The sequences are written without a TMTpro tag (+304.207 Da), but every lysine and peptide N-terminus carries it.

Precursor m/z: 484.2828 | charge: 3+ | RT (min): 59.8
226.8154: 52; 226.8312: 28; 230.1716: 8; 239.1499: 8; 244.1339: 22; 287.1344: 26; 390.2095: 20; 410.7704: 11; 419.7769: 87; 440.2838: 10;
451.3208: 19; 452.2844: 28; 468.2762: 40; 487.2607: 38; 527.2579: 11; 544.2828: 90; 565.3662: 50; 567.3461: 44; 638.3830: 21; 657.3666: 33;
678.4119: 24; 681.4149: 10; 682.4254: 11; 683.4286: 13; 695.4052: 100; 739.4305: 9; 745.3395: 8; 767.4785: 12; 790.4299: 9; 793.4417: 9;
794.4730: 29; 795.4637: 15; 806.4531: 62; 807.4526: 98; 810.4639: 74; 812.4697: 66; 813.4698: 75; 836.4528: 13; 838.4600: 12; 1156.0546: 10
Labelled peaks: y(4)^2+ = 244.1339, y(3) = 390.2095, a(1) = 440.2838, b(1) = 468.2762, y(4) = 487.2607, y(5)-17 = 527.2579, y(5) = 544.2828, b(2) = 567.3461, b(3) = 638.3830, y(6) = 657.3666, b(4) = 695.4052, b(5) = 794.4730
Proposed peptide: YVAGVLGPTNR
Estimated probability: 99%
Other contenders: none found
Modified residues: only the fixed ones; Molecular formula: C59[13C]7H108N16[15N]2O18; Error: +0.1 ppm; Matched intensity: 35%; Cleavages seen: 8 of 10; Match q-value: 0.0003; Observed mass: 1449.827 Da

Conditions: The peptides come from proteins digested with trypsin. MS/MS acquired on Orbitrap Fusion Lumos.